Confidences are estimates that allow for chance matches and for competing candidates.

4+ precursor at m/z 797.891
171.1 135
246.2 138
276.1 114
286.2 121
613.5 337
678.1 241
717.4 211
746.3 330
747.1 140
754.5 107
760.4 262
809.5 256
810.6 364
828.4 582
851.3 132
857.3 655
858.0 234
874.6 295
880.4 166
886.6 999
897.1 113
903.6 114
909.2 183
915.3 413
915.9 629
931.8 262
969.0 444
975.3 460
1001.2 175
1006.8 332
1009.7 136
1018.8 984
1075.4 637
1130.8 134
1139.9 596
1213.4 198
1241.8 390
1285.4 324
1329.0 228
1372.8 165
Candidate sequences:
1. GLDC[Carbamidomethyl]SSSGFELSSLEKHEPSILFRHEAR	almost certain
Mods: carbamidomethylation on C4; Elemental formula: C137H214N40O46S; Monoisotopic mass: 3187.5357 Da; Backbone bonds with an ion: 16 of 27; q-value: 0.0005; From protein: Microtubule-associated protein 1A isoform X1 (MAP1A, A0ABM5EWX5); Residues: 2395-2422; Neutral mass: 3187.535 Da
Peak labels: 246.2 y2+ +AR, 613.5 y10++, 678.1 y11++ +E, 810.6 y13++ +KH, 931.8 y15++ +LE, 975.3 y16++ +S, 1018.8 y17++ +S, 1075.4 y18++ +L, 717.4 y18+++, 1139.9 y19++ +E, 760.4 y19+++, 1213.4 y20++ +F, 809.5 y20+++, 1241.8 y21++ +G, 828.4 y21+++, 1285.4 y22++ +S, 857.3 y22+++, 1329.0 y23++ +S, 915.3 y24+++ +S, 1006.8 y26+++ +DC[Carbamidomethyl], 171.1 b2+ +GL, 286.2 b3+ +D, 1009.7 y17-H2O++, 746.3 b8-H2O+ or y12++, 909.2 b17-H2O++ or y24-H2O+++, 1001.2 y26-H2O+++ or y26-NH3+++, 1130.8 y19-H2O++ or b21++

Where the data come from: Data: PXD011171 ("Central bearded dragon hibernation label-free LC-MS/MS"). The sample was obtained from Pogona vitticeps. The proteins underwent trypsin digestion. Instrument used: Orbitrap Fusion Lumos. Fragment masses are of low resolution, good to about 0.5 m/z.